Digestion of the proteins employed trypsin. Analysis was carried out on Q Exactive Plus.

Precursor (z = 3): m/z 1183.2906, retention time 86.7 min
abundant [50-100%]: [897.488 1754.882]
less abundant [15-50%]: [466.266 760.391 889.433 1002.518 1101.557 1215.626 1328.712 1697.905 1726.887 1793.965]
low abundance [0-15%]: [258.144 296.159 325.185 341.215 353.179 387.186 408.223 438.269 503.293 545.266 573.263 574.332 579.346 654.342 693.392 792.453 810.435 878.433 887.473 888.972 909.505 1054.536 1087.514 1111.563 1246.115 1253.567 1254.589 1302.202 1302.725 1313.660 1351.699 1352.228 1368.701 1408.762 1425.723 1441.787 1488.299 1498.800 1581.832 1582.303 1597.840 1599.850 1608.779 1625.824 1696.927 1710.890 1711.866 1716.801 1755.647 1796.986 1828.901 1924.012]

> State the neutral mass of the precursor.
The value is 3546.850 Da, the product of (m/z − 1.00728) and 3.

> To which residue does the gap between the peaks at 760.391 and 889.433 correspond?
The gap is 129.042, which matches glutamate (E), residue mass 129.043.

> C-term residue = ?
Arginine (R).

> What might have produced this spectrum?
SGLEWC[Carbamidomethyl]IVRPGGLTVEPPTGIINVIEGEAGSIAR - 98%

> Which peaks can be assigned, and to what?
b3: 258.144
internal PPT: 296.159
internal PGGL: 325.185
internal IIN: 341.215
internal PPTG: 353.179
b4: 387.186
internal PPTGI: 466.266
y5: 503.293
a5: 545.266
b5: 573.263
y6: 574.332
internal PPTGII: 579.346
y8: 760.391
y18-NH3++: 888.972
y9: 889.433
y18++: 897.488
y10: 1002.518
y12: 1215.626
y26++: 1302.202
y13: 1328.712
b13: 1425.723
y14: 1441.787
y29++: 1488.299
y16: 1599.850
y17: 1696.927
a16: 1726.887
b16: 1754.882
y18: 1793.965

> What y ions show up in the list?
y5, y6, y8, y9, y10, y12, y13, y14, y16, y17, y18, y26 and y29.